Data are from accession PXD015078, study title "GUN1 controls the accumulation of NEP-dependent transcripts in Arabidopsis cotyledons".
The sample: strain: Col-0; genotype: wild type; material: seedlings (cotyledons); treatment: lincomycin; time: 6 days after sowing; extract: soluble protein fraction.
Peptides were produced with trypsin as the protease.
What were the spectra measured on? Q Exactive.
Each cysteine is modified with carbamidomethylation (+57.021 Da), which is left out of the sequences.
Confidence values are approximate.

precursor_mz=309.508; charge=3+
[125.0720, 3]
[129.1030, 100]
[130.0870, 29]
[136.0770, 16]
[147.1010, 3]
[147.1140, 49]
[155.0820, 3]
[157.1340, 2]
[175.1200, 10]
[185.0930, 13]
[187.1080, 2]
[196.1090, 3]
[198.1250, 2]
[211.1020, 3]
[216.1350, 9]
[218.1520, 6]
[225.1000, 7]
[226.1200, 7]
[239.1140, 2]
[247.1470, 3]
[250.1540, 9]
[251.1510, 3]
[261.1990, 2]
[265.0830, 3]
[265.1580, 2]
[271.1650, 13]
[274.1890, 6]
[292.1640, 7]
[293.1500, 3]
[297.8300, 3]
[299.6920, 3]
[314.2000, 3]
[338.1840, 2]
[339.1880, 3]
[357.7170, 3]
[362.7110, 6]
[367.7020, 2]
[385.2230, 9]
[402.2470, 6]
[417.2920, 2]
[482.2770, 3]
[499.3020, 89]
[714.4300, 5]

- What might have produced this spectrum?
  DPSKPQVR [near certain, 99%]

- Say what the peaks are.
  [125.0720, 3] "n/a"
[129.1030, 100] "n/a"
[130.0870, 29] "n/a"
[136.0770, 16] "n/a"
[147.1010, 3] "n/a"
[147.1140, 49] "n/a"
[155.0820, 3] "n/a"
[157.1340, 2] "n/a"
[175.1200, 10] "y1"
[185.0930, 13] "a2"
[187.1080, 2] "n/a"
[196.1090, 3] "n/a"
[198.1250, 2] "n/a"
[211.1020, 3] "n/a"
[216.1350, 9] "n/a"
[218.1520, 6] "n/a"
[225.1000, 7] "n/a"
[226.1200, 7] "n/a"
[239.1140, 2] "n/a"
[247.1470, 3] "n/a"
[250.1540, 9] "y4++"
[251.1510, 3] "n/a"
[261.1990, 2] "n/a"
[265.0830, 3] "n/a"
[265.1580, 2] "n/a"
[271.1650, 13] "y7+++"
[274.1890, 6] "y2"
[292.1640, 7] "n/a"
[293.1500, 3] "n/a"
[297.8300, 3] "n/a"
[299.6920, 3] "n/a"
[314.2000, 3] "y5++"
[338.1840, 2] "n/a"
[339.1880, 3] "n/a"
[357.7170, 3] "y6++"
[362.7110, 6] "n/a"
[367.7020, 2] "n/a"
[385.2230, 9] "y3-NH3"
[402.2470, 6] "y3"
[417.2920, 2] "n/a"
[482.2770, 3] "y4-NH3"
[499.3020, 89] "y4"
[714.4300, 5] "y6"